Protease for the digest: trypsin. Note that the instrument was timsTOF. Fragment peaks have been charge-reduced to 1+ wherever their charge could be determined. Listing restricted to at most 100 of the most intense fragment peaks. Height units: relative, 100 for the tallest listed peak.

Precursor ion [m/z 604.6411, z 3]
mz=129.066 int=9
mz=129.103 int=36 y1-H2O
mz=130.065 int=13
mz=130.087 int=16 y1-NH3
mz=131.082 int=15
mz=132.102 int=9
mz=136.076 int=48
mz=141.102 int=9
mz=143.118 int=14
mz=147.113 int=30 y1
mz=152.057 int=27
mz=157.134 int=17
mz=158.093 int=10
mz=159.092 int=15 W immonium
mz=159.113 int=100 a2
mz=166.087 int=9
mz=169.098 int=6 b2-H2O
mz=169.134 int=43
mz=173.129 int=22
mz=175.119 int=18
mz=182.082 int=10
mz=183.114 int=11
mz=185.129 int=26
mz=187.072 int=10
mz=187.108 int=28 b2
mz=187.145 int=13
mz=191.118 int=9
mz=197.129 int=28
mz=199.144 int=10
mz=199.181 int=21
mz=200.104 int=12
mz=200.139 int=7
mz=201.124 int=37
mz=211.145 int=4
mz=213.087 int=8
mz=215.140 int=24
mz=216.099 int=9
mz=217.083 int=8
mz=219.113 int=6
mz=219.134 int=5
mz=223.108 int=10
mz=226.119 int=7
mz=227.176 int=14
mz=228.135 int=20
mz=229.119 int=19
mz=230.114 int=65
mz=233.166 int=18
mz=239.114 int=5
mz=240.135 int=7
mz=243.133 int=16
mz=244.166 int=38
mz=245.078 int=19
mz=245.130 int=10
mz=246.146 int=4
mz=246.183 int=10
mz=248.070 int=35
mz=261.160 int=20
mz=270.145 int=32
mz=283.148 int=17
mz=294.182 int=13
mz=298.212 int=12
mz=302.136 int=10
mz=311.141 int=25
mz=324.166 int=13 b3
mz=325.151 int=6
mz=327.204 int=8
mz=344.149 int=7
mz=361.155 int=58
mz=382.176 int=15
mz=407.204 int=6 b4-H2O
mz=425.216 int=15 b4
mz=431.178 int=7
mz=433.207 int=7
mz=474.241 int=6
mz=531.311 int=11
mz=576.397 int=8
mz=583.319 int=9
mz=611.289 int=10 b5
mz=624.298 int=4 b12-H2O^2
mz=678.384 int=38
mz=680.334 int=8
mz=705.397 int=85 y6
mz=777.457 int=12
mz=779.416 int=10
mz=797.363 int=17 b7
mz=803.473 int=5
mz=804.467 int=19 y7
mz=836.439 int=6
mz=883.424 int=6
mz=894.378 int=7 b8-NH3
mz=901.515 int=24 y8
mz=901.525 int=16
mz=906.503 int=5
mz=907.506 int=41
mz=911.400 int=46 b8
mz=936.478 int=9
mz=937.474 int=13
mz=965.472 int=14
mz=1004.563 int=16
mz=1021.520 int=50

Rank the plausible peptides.
1. SVHTWGENPVGTWTLK, 0.99